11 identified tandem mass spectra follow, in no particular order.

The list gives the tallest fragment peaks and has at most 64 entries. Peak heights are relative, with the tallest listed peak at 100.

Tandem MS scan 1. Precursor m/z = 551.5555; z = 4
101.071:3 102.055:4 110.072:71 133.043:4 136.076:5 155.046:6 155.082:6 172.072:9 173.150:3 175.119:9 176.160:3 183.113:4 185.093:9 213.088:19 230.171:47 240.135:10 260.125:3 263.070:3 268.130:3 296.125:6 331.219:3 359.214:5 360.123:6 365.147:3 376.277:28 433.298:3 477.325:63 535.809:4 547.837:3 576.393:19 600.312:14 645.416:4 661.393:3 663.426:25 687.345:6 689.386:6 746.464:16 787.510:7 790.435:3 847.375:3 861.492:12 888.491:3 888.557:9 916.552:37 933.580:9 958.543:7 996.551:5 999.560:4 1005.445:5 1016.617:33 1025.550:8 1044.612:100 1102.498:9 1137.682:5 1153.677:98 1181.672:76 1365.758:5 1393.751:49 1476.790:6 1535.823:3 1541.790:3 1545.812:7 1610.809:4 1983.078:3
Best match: [+229.1629]-EAK[+229.1629]EQHPDM[+15.9949]SVTK[+229.1629]
Match confidence: very strong, 99%
Next best: none found
Peak identities:
101.071	imm Q
102.055	imm E
110.072	imm H
185.093	internal PD-CO
213.088	internal PD
230.171	cleaved tag
263.070	internal DM[+15.9949]
331.219	a1
359.214	b1
360.123	internal PDM[+15.9949]
376.277	y1
477.325	y2
576.393	y3
645.416	y4-H2O
663.426	y4
746.464	y5-CH4SO
787.510	b3
861.492	y6-CH4SO
888.557	a4
916.552	b4
958.543	y7-CH4SO
1016.617	a5
1044.612	b5
1153.677	a6
1181.672	b6
1365.758	a8
1393.751	b8
1476.790	b9-CH4SO

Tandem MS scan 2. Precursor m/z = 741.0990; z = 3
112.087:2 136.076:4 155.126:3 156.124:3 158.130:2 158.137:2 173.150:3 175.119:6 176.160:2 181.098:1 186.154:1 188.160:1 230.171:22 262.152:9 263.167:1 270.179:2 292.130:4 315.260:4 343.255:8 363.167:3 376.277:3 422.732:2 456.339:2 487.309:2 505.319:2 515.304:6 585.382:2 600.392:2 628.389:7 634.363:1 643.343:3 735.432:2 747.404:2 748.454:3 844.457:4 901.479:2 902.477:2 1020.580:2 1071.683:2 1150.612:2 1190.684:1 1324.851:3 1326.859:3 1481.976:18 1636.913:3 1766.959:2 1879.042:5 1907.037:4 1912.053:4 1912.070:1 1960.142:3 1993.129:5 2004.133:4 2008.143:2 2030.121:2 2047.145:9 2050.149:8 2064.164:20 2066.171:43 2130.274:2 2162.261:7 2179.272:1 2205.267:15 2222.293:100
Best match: [+229.1629]-LIEK[+229.1629]EC[+57.0215]LEK[+229.1629]ESR
Match confidence: very strong, 99%
Next best: none found
Peak identities:
112.087	imm R-NH3
175.119	y1
230.171	cleaved tag
262.152	y2
315.260	a1
343.255	b1
456.339	b2
585.382	b3
735.432	prec-NH3+++
748.454	y4
1071.683	b5
1150.612	y7
1636.913	y9
1879.042	y11
1960.142	b10

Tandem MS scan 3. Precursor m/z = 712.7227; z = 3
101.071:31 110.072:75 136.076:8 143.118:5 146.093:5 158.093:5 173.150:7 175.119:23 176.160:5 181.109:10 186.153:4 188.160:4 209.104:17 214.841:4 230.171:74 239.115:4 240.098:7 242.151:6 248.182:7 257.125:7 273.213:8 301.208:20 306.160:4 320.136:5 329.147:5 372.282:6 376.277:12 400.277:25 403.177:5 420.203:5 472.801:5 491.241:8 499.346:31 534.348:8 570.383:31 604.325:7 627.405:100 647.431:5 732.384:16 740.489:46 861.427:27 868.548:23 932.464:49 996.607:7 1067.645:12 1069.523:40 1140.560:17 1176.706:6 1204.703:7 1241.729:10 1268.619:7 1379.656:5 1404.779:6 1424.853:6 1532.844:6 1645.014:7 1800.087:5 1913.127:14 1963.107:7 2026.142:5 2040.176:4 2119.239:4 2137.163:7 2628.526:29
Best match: [+229.1629]-AVVAGIQQAHAEQLANMR
Match confidence: very strong, 99%
Next best: none found
Peak identities:
101.071	imm Q
110.072	imm H
158.093	y1-NH3
175.119	y1
181.109	internal AH-CO
209.104	internal AH
230.171	cleaved tag
242.151	internal IQ
257.125	internal QQ
273.213	a1
301.208	b1
306.160	y2
329.147	internal AEQ
372.282	a2
400.277	b2
403.177	y3-NH3
420.203	y3
491.241	y4
499.346	b3
570.383	b4
604.325	y5
627.405	b5
732.384	y6
740.489	b6
861.427	y7
868.548	b7
932.464	y8
996.607	b8
1067.645	b9
1069.523	y9
1140.560	y10
1176.706	a10
1204.703	b10
1268.619	y11
1379.656	y12-NH3
1404.779	b12
1532.844	b13

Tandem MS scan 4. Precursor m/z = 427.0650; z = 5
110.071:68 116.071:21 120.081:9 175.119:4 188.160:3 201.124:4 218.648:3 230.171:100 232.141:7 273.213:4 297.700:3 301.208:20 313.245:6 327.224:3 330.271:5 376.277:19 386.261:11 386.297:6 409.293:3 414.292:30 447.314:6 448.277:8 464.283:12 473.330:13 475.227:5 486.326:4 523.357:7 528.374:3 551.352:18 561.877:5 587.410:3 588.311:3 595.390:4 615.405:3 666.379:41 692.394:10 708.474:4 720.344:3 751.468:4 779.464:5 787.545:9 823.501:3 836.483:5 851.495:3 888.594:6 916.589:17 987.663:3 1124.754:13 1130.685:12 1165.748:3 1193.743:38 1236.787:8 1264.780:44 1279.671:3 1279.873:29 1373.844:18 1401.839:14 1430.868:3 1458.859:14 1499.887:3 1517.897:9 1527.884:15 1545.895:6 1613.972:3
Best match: [+229.1629]-AIHDLGK[+229.1629]AHGSLK[+229.1629]P
Match confidence: very strong, 99%
Next best: none found
Peak identities:
110.071	imm H
116.071	y1
201.124	internal SL
230.171	cleaved tag
273.213	a1
301.208	b1
386.297	a2
414.292	b2
473.330	y2
486.326	internal GK[+229.1629]A
523.357	a3
528.374	internal LGK[+229.1629]
551.352	b3
615.405	internal GSLK[+229.1629]
666.379	b4
751.468	a5
779.464	b5
836.483	b6
1165.748	a7
1193.743	b7
1236.787	a8
1264.780	b8
1373.844	a9
1401.839	b9
1430.868	a10
1458.859	b10
1517.897	a11
1527.884	b11-H2O
1545.895	b11

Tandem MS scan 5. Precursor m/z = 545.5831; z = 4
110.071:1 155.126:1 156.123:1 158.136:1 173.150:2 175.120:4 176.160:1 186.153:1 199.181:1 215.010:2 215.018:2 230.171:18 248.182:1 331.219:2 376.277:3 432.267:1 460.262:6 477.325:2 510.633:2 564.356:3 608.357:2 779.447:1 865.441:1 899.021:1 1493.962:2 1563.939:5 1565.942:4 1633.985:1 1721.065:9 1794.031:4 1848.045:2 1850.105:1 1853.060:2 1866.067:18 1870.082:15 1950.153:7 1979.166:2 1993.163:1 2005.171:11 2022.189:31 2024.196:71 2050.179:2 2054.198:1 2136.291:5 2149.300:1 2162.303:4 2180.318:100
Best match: [+229.1629]-TEPEK[+229.1629]K[+229.1629]SQSTK[+229.1629]
Match confidence: strong, 90%
Next best: none found
Peak identities:
230.171	cleaved tag
331.219	b1
376.277	y1
432.267	a2
460.262	b2
477.325	y2
564.356	y3
779.447	y5
1493.962	y7

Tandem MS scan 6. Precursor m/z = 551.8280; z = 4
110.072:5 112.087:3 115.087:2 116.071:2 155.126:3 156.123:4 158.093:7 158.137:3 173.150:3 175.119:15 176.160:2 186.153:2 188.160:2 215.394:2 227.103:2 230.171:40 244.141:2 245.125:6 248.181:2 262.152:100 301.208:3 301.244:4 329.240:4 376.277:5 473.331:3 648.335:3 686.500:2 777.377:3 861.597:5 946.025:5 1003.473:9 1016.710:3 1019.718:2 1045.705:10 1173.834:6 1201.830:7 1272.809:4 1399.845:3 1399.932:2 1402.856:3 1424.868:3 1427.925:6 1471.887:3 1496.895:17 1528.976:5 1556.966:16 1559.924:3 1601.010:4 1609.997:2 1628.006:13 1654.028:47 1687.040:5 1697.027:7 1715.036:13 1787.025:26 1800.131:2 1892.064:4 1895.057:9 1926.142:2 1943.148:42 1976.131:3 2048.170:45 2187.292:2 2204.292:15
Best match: [+229.1629]-VK[+229.1629]TGK[+229.1629]PEEASLDSR
Match confidence: very strong, 99%
Next best: none found
Peak identities:
112.087	imm R-NH3
158.093	y1-NH3
175.119	y1
227.103	internal PE
230.171	cleaved tag
244.141	y2-H2O
245.125	y2-NH3
262.152	y2
301.244	a1
329.240	b1
648.335	y6
686.500	b2
777.377	y7
1003.473	y9
1173.834	a5
1201.830	b5
1399.932	a7
1427.925	b7
1528.976	a8
1556.966	b8
1609.997	b9-H2O
1628.006	b9
1687.040	a10
1697.027	b10-H2O
1715.036	b10
1943.148	b12
2204.292	prec

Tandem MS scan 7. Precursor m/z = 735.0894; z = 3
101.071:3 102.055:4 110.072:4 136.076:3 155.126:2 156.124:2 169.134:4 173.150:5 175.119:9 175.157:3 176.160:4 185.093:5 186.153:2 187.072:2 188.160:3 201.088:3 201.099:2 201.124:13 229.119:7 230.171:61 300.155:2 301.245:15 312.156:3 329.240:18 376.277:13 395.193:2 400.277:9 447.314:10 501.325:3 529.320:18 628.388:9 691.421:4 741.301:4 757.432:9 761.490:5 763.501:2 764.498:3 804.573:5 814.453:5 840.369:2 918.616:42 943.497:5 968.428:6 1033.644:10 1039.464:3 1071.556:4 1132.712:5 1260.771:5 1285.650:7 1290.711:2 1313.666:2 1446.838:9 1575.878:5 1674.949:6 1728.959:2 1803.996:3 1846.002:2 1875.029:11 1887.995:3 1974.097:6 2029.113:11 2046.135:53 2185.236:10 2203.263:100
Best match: [+229.1629]-VAEVEGEQVDNK[+229.1629]AK[+229.1629]
Match confidence: very strong, 99%
Next best: none found
Peak identities:
101.071	imm Q
102.055	imm E
230.171	cleaved tag
300.155	internal AEV
301.245	a1
329.240	b1
376.277	y1
400.277	b2
447.314	y2
501.325	a3
529.320	b3
628.388	b4
757.432	b5
804.573	y3
814.453	b6
918.616	y4
943.497	b7
1033.644	y5
1071.556	b8
1132.712	y6
1260.771	y7
1285.650	b10
1446.838	y9
1575.878	y10
1674.949	y11
1803.996	y12
1875.029	y13
2203.263	prec

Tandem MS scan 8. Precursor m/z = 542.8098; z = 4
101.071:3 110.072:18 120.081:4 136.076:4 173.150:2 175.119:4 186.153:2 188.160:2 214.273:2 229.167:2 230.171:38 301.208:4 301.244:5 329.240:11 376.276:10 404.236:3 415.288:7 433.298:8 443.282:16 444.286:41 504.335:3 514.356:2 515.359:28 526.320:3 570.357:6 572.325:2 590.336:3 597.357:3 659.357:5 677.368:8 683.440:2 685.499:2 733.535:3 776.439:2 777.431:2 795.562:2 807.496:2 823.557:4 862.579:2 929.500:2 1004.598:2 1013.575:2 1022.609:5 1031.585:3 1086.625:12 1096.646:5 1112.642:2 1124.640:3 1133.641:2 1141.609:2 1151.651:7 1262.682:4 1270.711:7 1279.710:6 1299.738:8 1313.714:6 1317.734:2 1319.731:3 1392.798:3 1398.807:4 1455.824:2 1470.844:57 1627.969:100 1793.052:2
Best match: [+229.1629]-SSVSSVLQEC[+57.0215]EK[+229.1629]K[+229.1629]
Match confidence: strong, 90%
Next best: none found
Peak identities:
101.071	imm Q
230.171	cleaved tag
376.276	y1
404.236	b2
572.325	b4-H2O
590.336	b4
659.357	b5-H2O
677.368	b5
733.535	y2
776.439	b6
862.579	y3
1004.598	y4-H2O
1022.609	y4
1133.641	y5-H2O
1151.651	y5
1262.682	y6-NH3
1279.710	y6
1392.798	y7

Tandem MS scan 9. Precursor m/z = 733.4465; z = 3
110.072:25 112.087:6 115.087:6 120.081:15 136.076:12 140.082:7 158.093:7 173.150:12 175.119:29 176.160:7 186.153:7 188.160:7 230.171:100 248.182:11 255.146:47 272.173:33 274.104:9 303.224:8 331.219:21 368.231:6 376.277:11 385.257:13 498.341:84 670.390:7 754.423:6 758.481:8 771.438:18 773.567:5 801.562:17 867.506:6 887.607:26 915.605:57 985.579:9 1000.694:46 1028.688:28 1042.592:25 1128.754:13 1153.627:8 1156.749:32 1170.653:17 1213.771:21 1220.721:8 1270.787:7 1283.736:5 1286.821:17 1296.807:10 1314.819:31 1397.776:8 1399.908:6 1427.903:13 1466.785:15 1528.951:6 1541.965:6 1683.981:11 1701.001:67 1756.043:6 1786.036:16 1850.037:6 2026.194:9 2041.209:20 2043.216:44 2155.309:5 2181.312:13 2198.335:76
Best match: [+229.1629]-TIK[+229.1629]NIQGTITGDILPR
Match confidence: very strong, 99%
Next best: none found
Peak identities:
112.087	imm R-NH3
158.093	y1-NH3
175.119	y1
230.171	cleaved tag
255.146	y2-NH3
272.173	y2
274.104	internal TGD
303.224	a1
331.219	b1
368.231	y3-NH3
385.257	y3
498.341	y4
670.390	y6
771.438	y7
773.567	a3
801.562	b3
887.607	a4
915.605	b4
985.579	y9
1000.694	a5
1028.688	b5
1042.592	y10
1128.754	a6
1153.627	y11-NH3
1156.749	b6
1170.653	y11
1213.771	b7
1283.736	y12
1286.821	a8
1296.807	b8-H2O
1314.819	b8
1397.776	y13
1399.908	a9
1427.903	b9
1528.951	b10
1683.981	b12-NH3
1701.001	b12
2198.335	prec

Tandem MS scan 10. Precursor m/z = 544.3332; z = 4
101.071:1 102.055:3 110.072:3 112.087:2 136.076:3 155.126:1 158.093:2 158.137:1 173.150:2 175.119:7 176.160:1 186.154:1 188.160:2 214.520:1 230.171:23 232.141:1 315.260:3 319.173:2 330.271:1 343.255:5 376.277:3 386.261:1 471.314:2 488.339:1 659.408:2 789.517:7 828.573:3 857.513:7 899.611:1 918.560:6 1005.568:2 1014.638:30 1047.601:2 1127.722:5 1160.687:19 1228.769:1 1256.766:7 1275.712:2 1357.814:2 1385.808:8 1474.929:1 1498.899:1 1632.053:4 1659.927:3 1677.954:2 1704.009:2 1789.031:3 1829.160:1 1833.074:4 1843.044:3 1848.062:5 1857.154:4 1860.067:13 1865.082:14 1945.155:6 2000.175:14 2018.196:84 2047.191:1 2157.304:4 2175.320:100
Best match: [+229.1629]-LQK[+229.1629]ADIEEIK[+229.1629]SGR
Match confidence: very strong, 99%
Next best: none found
Peak identities:
101.071	imm Q
102.055	imm E
112.087	imm R-NH3
158.093	y1-NH3
175.119	y1
230.171	cleaved tag
232.141	y2
315.260	a1
319.173	y3
343.255	b1
386.261	y5-H2O++
471.314	b2
659.408	y4-NH3
789.517	y5
828.573	b3
899.611	b4
918.560	y6
1014.638	b5
1047.601	y7
1127.722	b6
1160.687	y8
1228.769	a7
1256.766	b7
1275.712	y9
1357.814	a8
1385.808	b8
1498.899	b9
1704.009	y11

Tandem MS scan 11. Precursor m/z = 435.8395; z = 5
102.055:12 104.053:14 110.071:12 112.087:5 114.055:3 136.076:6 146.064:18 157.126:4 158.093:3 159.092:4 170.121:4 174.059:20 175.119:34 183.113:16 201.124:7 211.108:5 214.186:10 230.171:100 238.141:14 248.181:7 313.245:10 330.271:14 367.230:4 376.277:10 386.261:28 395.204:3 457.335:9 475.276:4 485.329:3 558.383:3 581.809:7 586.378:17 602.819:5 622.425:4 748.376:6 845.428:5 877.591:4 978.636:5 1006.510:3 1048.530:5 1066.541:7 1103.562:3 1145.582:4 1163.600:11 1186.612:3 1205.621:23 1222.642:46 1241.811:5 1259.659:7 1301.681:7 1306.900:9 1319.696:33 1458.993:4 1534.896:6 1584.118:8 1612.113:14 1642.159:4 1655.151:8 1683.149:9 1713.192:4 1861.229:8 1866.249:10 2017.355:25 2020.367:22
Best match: [+42.0106]-MEVK[+229.1629]PPPGRPQPDSGRR
Match confidence: strong, 90%
Next best: none found
Peak identities:
102.055	imm E
104.053	imm M
112.087	imm R-NH3
146.064	a1
158.093	y1-NH3
174.059	b1
175.119	y1
230.171	cleaved tag
238.141	y4++
475.276	y4
586.378	internal EVK[+229.1629]
602.819	y11-H2O++
1205.621	y11-NH3
1222.642	y11
1301.681	y12-H2O
1319.696	y12

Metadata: The sample was taken from Homo sapiens. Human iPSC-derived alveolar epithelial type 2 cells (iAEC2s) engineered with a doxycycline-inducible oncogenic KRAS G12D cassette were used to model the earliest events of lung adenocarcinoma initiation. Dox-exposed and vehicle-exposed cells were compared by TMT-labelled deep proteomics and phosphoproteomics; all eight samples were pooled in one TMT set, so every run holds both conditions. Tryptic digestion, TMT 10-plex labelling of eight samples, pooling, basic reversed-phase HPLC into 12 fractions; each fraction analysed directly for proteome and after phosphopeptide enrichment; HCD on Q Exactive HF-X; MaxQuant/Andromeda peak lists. Protease for the digest: trypsin. The measurements were made on Q Exactive HF-X. Fragment m/z values are singly charged equivalents where a charge could be assigned, and as recorded otherwise.